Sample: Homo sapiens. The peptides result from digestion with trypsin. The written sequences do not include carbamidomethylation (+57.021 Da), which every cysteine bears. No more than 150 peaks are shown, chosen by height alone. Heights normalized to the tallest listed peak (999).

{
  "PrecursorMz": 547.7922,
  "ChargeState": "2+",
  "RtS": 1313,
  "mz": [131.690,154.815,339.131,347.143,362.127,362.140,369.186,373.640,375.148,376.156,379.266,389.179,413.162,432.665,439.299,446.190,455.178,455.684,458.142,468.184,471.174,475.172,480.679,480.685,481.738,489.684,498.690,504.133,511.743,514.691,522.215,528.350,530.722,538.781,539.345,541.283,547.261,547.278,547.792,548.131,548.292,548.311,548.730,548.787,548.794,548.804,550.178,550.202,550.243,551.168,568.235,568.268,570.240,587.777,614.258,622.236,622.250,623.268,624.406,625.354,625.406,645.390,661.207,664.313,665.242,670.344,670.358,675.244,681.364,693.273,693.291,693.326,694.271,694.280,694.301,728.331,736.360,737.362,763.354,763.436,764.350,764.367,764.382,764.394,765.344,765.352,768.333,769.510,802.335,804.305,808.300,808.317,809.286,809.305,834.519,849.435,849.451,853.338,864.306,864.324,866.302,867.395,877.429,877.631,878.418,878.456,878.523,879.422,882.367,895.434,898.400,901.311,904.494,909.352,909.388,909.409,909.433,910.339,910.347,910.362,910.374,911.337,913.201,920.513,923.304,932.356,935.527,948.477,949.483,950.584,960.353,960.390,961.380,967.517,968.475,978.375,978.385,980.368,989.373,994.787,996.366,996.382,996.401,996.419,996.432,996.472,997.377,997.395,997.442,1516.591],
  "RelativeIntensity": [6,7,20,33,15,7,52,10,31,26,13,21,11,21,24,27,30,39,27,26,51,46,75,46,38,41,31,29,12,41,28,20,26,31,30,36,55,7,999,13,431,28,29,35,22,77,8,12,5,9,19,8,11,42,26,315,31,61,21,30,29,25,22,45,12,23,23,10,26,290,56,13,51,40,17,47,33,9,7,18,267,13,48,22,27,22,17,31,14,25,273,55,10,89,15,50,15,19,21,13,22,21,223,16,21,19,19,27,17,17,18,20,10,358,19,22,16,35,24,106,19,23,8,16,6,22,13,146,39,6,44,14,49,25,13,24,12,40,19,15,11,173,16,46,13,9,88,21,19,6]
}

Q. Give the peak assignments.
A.
* 624.41 = y6
* 471.17 = b3
* 568.24 = b4
* 764.35 = b6
* 877.43 = b7
* 948.48 = b8
* 834.52 = y8-NH3
* 849.44 = a7
* 538.78 = p-H2O++
* 547.79 = p++
* 548.29 = p++ isotope
* 949.48 = b8 isotope

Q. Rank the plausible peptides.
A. Y[Phospho]ARPPVLAK (high)

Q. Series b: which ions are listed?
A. b3, b4, b6, b7 and b8.

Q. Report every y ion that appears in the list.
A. y6.

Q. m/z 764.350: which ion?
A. The ion at m/z 764.350 is b6, corresponding to the first 6 residues (YARPPV), charge 1+.